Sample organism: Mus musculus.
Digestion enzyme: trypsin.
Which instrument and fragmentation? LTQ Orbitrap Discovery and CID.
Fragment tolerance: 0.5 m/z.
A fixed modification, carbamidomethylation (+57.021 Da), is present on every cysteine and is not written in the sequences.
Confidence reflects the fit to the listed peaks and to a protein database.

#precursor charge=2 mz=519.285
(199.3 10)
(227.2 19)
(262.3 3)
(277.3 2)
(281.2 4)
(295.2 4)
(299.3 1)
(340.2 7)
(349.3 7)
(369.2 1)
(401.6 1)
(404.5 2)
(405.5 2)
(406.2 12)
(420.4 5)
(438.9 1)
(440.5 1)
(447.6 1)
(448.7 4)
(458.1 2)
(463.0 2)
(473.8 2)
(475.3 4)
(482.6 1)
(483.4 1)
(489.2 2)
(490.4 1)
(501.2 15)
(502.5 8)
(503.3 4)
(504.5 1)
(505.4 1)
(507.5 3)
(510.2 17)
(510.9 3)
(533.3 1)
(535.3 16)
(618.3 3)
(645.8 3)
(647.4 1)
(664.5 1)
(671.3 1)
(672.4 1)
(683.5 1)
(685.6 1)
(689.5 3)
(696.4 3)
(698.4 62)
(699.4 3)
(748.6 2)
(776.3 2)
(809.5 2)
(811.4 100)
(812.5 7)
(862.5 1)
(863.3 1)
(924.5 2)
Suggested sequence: LLIYSASN(+0.98)R - 0.95
Chemical formula: C46H76N12O15; Intensity explained: 69%; Cleavages seen: 4 of 8; Precursor neutral mass: 1036.555 Da
Interpreted peaks:
(199.3 10) a2
(227.2 19) b2
(262.3 3) ?
(277.3 2) ?
(281.2 4) ?
(295.2 4) ?
(299.3 1) ?
(340.2 7) b3
(349.3 7) ?
(369.2 1) ?
(401.6 1) ?
(404.5 2) ?
(405.5 2) ?
(406.2 12) y7++
(420.4 5) ?
(438.9 1) ?
(440.5 1) ?
(447.6 1) ?
(448.7 4) ?
(458.1 2) ?
(463.0 2) ?
(473.8 2) ?
(475.3 4) a4
(482.6 1) ?
(483.4 1) ?
(489.2 2) ?
(490.4 1) ?
(501.2 15) ?
(502.5 8) ?
(503.3 4) ?
(504.5 1) ?
(505.4 1) ?
(507.5 3) ?
(510.2 17) precursor-H2O++
(510.9 3) ?
(533.3 1) ?
(535.3 16) y5
(618.3 3) ?
(645.8 3) ?
(647.4 1) ?
(664.5 1) ?
(671.3 1) ?
(672.4 1) ?
(683.5 1) ?
(685.6 1) ?
(689.5 3) ?
(696.4 3) ?
(698.4 62) y6
(699.4 3) y6 13C
(748.6 2) ?
(776.3 2) ?
(809.5 2) ?
(811.4 100) y7
(812.5 7) y7 13C
(862.5 1) ?
(863.3 1) ?
(924.5 2) y8